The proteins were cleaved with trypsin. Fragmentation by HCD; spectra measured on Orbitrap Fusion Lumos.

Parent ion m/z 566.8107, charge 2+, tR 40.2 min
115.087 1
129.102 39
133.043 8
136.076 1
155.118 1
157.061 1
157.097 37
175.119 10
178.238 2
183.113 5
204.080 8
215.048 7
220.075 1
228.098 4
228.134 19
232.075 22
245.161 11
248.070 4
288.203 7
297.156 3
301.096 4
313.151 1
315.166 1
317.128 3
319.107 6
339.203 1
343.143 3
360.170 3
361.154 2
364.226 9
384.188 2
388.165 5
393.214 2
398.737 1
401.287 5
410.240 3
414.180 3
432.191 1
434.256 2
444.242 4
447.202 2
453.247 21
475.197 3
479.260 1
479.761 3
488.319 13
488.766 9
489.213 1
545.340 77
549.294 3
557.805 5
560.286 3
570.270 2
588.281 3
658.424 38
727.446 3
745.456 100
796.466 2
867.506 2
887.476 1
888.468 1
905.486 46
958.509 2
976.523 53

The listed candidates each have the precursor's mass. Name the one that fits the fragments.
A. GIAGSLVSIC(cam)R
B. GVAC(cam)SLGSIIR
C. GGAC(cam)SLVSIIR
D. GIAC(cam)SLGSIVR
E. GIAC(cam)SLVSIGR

Option B. Counting the matched b and y ions gives 2 for A, 17 for B, 5 for C, 3 for D and 3 for E.

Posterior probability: 0.99
Labelled peaks: 175.119 (y1), 288.203 (y2), 401.287 (y3), 488.319 (y4), 545.340 (y5), 658.424 (y6), 745.456 (y7), 905.486 (y8), 453.247 (y8²⁺), 976.523 (y9), 488.766 (y9²⁺), 157.097 (b2), 228.134 (b3), 388.165 (b4), 475.197 (b5), 588.281 (b6), 958.509 (b10), 727.446 (y7-H2O), 364.226 (y7-H2O²⁺), 887.476 (y8-H2O), 888.468 (y8-NH3), 444.242 (y8-H2O²⁺), 479.761 (y9-H2O²⁺), 570.270 (b6-H2O), 129.102 (a2), 360.170 (a4), 447.202 (a5), 560.286 (a6), 557.805 (parent-H2O²⁺), 204.080 (int(AC(cam)-CO)), 220.075 (int(C(cam)S-CO)), 232.075 (int(AC(cam))), 248.070 (int(C(cam)S)), 301.096 (int(AC(cam)S-H2O)), 319.107 (int(AC(cam)S)), 343.143 (int(C(cam)SL-H2O)), 361.154 (int(C(cam)SL)), 432.191 (int(AC(cam)SL)), 133.043 (immonium C(cam))